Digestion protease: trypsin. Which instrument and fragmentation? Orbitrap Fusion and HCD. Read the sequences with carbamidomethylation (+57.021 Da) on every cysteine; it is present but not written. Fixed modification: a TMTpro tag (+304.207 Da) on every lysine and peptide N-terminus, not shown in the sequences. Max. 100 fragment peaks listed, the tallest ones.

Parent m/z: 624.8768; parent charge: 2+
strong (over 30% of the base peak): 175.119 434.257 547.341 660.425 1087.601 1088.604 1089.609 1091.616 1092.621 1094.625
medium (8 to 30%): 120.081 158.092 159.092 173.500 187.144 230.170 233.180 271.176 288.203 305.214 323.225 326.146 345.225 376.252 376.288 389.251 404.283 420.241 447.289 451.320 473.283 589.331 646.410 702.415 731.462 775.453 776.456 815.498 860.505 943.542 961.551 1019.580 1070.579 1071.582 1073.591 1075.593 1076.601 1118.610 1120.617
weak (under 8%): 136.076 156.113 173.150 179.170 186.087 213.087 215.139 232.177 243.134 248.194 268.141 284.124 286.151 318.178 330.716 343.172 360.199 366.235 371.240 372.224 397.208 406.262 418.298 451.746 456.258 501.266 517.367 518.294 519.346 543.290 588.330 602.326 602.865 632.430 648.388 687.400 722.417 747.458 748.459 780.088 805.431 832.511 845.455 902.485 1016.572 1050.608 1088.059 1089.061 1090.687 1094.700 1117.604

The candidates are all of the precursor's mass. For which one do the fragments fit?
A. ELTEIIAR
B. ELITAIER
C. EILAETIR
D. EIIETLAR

Which one? C, EILAETIR. Matched fragment ions of the b and y series: 6 for A, 8 for B, 13 for C and 7 for D.

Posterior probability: 0.99
Matched peaks: y1 (175.119) | y2 (288.203) | y3 (389.251) | y4 (518.294) | y5 (589.331) | y6 (702.415) | y7 (815.498) | b1 (434.257) | b2 (547.341) | b3 (660.425) | b4 (731.462) | b5 (860.505) | b6 (961.551) | y1-NH3 (158.092) | y2-NH3 (271.176) | y3-H2O (371.240) | y3-NH3 (372.224) | y4-NH3 (501.266) | b6-H2O (943.542) | a1 (406.262) | a2 (519.346) | a3 (632.430) | a5 (832.511) | whole tag (305.214)
Probable second peptide in the scan: VLEELGQR (2+, m/z 624.37): y3 (360.199) | y4 (473.283) | b2 (517.367) | y5 (602.326) | b3 (646.410) | b4 (775.453)